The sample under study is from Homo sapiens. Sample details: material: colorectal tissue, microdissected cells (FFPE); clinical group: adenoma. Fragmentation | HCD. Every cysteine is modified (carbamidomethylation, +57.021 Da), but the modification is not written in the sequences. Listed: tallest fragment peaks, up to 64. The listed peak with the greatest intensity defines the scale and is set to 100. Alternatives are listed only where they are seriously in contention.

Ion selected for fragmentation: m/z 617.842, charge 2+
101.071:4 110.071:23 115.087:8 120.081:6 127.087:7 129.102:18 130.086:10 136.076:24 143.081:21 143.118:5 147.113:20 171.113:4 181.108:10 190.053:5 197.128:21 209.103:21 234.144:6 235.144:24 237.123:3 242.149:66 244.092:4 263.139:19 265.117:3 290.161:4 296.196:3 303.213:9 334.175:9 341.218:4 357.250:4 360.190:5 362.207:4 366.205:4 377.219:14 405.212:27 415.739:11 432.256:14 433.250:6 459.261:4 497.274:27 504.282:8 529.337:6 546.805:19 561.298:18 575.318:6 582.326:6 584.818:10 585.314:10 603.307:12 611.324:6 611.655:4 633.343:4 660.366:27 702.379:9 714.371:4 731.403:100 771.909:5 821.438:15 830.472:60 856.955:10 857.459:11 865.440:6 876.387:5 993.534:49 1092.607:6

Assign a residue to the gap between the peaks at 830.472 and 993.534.
Delta = 163.062; match: tyrosine (Y) (residue mass 163.063).

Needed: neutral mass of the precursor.
Neutral mass: 1233.669 Da; formula: (m/z − 1.00728) × 2.

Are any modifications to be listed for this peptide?
No reportable modification.

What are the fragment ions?
147.11 = y1, 303.21 = y2, 432.26 = y3, 561.30 = y4, 660.37 = y5, 731.40 = y6, 366.21 = y6(2+), 830.47 = y7, 415.74 = y7(2+), 993.53 = y8, 497.27 = y8(2+), 1092.61 = y9, 546.81 = y9(2+), 582.33 = y10(2+), 143.08 = b2, 242.15 = b3, 405.21 = b4, 504.28 = b5, 575.32 = b6, 129.10 = y1-H2O, 130.09 = y1-NH3, 714.37 = y6-NH3, 115.09 = a2, 377.22 = a4, 143.12 = internal-AV-CO, 171.11 = internal-AV, 235.14 = internal-VY-CO, 263.14 = internal-VY, 334.18 = internal-AVY, 362.21 = internal-VYV, 136.08 = imm(Y)

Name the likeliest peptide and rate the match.
AAVYVAVEERK
Conf.: 99%

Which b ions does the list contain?
b2, b3, b4, b5 and b6.

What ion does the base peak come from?
For m/z 731.403, the assignment is y6: the last 6 residues (AVEERK), charge 1+.